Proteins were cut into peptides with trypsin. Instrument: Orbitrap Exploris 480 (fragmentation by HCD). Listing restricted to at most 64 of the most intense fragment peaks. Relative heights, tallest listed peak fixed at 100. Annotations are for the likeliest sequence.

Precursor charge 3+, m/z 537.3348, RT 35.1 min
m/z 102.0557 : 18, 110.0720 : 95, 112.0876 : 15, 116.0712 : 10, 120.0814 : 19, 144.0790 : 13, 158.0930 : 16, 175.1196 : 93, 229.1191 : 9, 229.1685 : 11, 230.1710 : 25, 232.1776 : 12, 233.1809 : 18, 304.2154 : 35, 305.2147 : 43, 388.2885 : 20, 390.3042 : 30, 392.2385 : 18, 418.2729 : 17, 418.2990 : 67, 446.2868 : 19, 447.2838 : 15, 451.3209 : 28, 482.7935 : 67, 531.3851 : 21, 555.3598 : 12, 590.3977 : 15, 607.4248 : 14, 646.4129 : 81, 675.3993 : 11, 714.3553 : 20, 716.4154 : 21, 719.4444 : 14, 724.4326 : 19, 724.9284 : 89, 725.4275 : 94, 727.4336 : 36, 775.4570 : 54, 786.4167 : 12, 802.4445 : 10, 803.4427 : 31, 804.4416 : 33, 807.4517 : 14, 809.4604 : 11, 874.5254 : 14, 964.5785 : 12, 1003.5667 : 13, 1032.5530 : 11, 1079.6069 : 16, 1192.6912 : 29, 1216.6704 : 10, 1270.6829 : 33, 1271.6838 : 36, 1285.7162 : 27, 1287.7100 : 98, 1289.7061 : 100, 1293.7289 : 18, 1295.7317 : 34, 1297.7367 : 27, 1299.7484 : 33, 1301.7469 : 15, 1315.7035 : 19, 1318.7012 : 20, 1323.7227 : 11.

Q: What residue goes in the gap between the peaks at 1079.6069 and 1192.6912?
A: A gap of 113.0843 fits leucine or isoleucine (L/I), residue mass 113.0841.

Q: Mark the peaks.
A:
102.0557  imm(E)
112.0876  imm(R-NH3)
158.0930  y_1-NH3
175.1196  y_1
304.2154  y_2 2+
305.2147  tag ion
390.3042  a_1
418.2729  y_4 2+
418.2990  b_1
482.7935  y_5 2+
531.3851  b_2
590.3977  y_2-NH3
607.4248  y_2
646.4129  b_3
719.4444  y_3-NH3
775.4570  b_4
874.5254  b_5
964.5785  y_5
1003.5667  b_6
1079.6069  y_6
1192.6912  y_7

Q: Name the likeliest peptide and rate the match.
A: [TMTpro]-ILDEVEK[TMTpro]R (99%)

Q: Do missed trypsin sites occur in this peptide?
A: Uncut after K7; total 1.

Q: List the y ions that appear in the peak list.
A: y1, y2, y4, y5, y6 and y7.

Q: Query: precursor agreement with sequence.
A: The mass error is +8.0 ppm, as the calculated m/z is 537.3305.